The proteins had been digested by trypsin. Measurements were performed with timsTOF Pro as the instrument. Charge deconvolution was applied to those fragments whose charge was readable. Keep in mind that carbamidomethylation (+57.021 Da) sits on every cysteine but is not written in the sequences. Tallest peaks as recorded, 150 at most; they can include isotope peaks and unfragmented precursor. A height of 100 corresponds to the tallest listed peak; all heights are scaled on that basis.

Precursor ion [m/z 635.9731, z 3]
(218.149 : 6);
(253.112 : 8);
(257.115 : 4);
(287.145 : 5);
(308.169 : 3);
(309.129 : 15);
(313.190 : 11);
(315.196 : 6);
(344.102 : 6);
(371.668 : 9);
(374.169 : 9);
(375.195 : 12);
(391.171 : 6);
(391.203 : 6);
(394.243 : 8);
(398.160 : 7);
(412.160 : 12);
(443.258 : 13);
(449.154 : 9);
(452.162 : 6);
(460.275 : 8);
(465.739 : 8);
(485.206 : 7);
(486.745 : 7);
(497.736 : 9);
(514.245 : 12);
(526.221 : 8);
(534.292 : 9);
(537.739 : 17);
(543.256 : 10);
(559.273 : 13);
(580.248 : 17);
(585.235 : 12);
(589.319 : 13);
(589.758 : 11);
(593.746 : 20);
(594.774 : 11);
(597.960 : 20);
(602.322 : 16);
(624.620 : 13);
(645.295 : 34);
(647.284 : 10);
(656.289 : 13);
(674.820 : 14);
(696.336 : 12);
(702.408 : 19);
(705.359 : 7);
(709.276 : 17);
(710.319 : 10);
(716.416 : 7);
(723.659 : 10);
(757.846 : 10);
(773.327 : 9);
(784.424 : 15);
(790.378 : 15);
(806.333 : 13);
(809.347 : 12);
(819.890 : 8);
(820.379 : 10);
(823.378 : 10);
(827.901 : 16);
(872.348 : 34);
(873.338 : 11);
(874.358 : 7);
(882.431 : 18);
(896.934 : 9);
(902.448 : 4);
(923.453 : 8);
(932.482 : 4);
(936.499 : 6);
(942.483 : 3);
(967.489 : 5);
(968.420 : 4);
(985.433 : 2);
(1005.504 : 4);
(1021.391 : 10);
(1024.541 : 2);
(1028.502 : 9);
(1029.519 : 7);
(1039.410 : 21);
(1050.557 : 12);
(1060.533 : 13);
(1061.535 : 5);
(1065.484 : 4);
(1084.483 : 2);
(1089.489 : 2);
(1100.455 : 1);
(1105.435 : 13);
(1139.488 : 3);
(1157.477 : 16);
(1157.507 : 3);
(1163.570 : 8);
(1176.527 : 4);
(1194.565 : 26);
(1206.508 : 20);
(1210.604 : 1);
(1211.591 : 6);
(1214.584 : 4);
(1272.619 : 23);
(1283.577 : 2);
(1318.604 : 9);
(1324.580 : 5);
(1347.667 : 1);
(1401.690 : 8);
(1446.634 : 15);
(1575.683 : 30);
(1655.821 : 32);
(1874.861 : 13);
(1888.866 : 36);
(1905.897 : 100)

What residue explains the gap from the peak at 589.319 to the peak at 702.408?
Observed 113.089, residue mass 113.084, matched to leucine or isoleucine (L/I).

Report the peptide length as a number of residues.
Residue count: 16.

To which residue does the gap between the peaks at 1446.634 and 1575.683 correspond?
Subtraction gives 129.049, which matches the residue mass of glutamate (E) (129.043).

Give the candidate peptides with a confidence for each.
#1 NHGLHHCNSFLEELAK, probability 0.99

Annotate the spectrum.
218.149 y2
460.275 y4
589.319 y5
702.408 y6
936.499 y8
1050.557 y9
827.901 y14^2+
597.960 y15^3+
309.129 b3
559.273 b5
696.336 b6
1446.634 b12
1575.683 b13
443.258 y4-NH3
790.378 y13-H2O^2+
1039.410 b9-H2O
593.746 b10-H2O^2+
1905.897 precursor